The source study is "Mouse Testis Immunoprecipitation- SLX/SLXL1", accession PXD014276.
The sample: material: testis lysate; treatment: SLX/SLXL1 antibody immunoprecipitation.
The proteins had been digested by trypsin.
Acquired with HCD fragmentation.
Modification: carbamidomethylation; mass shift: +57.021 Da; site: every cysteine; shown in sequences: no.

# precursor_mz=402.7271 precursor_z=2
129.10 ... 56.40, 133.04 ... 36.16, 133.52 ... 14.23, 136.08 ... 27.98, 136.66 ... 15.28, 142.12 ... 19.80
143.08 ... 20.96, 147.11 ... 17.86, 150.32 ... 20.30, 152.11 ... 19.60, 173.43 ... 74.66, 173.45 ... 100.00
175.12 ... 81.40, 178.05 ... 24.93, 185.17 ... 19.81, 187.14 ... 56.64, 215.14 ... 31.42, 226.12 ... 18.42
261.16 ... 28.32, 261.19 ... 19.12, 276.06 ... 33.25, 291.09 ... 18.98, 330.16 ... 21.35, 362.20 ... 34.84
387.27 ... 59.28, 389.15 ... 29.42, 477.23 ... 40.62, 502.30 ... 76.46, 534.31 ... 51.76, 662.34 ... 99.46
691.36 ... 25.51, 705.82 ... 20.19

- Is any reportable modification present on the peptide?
  No reportable modification.

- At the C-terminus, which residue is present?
  Residue: lysine (K).

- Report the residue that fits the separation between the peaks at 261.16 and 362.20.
  Delta = 101.04; match: threonine (T) (residue mass 101.05).

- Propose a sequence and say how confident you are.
  LTIDTNK 98%

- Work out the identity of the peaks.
  y1-H2O 129.10; y1 147.11; a2 187.14; b2 215.14; y2 261.16; y3 362.20; y4 477.23; y6 691.36

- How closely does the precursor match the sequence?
  The m/z calculates to 402.7267, so the error is +0.9 ppm.

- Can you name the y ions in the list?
  y1, y2, y3, y4 and y6.

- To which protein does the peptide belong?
  Protein PTHB1 (Bbs9, Q811G0), residues 547 to 553.